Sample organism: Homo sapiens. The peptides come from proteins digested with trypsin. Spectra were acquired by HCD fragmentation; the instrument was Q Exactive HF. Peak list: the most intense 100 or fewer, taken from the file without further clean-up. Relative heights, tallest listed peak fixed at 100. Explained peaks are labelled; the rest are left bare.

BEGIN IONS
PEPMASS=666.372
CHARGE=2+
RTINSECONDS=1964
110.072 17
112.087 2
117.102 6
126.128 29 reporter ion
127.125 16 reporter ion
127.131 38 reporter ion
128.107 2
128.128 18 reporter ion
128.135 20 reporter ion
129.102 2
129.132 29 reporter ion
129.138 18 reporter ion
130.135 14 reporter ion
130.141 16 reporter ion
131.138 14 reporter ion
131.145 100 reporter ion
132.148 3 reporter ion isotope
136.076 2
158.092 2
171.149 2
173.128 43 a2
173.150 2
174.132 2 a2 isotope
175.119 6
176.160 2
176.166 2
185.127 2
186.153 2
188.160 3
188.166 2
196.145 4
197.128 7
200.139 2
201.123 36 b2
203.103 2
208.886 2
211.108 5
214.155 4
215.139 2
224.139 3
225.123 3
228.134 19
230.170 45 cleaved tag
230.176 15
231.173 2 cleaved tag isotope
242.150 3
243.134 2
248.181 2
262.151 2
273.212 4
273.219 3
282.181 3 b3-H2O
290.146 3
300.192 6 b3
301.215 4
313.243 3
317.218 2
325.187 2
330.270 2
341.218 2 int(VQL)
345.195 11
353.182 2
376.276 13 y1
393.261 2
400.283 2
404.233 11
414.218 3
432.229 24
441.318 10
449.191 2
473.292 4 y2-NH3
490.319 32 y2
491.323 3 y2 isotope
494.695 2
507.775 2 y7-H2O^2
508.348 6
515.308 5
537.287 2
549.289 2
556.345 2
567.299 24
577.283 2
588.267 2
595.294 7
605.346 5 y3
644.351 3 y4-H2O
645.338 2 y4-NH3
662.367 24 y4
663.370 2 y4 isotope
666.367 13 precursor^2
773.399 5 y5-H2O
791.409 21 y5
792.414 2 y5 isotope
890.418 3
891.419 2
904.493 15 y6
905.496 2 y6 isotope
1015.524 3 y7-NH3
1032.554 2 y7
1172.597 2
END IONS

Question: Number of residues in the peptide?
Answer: It contains 10 residues.

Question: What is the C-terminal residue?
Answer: Lysine, written K.

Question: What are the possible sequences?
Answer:
#1 TVVQLEGDNK[+229.1629]: 99%

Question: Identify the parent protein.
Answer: Fatty acid-binding protein, liver (FABP1, P07148), residues 81 to 90; number of other genes with the same peptide: 1.

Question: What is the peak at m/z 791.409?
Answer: At m/z 791.409 the ion is y5, which denotes the last 5 residues (EGDNK), charge 1+.